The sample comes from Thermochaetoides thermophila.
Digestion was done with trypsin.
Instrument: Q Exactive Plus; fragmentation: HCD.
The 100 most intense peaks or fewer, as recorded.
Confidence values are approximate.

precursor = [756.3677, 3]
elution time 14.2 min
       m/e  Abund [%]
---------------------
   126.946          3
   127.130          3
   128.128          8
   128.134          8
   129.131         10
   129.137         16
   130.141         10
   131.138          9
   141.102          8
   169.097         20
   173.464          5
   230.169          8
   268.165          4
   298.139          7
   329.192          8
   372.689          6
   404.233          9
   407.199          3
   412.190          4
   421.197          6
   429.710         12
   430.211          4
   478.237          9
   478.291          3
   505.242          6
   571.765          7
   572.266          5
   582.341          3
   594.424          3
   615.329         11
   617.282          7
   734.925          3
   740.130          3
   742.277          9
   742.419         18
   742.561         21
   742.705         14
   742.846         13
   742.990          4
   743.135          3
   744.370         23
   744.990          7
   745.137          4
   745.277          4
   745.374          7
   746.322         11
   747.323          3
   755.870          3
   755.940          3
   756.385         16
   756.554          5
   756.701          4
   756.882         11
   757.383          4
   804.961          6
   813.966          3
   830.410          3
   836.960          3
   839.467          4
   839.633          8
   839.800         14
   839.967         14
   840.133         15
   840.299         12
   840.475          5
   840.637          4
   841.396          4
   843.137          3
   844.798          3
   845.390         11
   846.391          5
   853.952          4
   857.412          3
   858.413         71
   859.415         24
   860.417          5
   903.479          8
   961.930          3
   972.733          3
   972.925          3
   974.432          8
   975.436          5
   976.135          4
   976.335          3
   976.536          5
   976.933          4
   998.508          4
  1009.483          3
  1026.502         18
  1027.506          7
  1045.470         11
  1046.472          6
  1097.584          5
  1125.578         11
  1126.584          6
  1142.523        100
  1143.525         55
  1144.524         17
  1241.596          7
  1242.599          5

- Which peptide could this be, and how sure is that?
  - [+229.1629]-SSPNENPAVPAEVEC[+57.0215]QPGR - 0.99

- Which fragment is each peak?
  1142.523 → y10
858.413 → b6
1143.525 → y10 isotope
859.415 → b6 isotope
744.370 → b5
169.097 → PA internal
1026.502 → b8
1144.524 → y10 2nd isotope
129.137 → reporter
615.329 → b4
845.390 → y7
1125.578 → b9
1045.470 → y9
746.322 → y6
130.141 → reporter
129.131 → reporter
131.138 → reporter
404.233 → b2
974.432 → y8
141.102 → PA-28 internal
230.169 → tag ion
128.128 → reporter
329.192 → y3
128.134 → reporter
571.765 → y10^2+
617.282 → y5
1241.596 → y11
1027.506 → b8 isotope
298.139 → PAE internal
1046.472 → y9 isotope
1126.584 → b9 isotope
860.417 → b6 2nd isotope
975.436 → y8 isotope
572.266 → y10^2+ isotope
846.391 → y7 isotope
1242.599 → y11 isotope
268.165 → PAV internal
998.508 → a8
1009.483 → b8-17
747.323 → y6 isotope
127.130 → reporter

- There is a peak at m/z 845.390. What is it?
  m/z 845.390 is y7: the last 7 residues (VECQPGR), charge 1+.

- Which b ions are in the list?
  b2, b4, b5, b6, b8 and b9.

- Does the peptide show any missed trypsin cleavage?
  Missed sites: 0.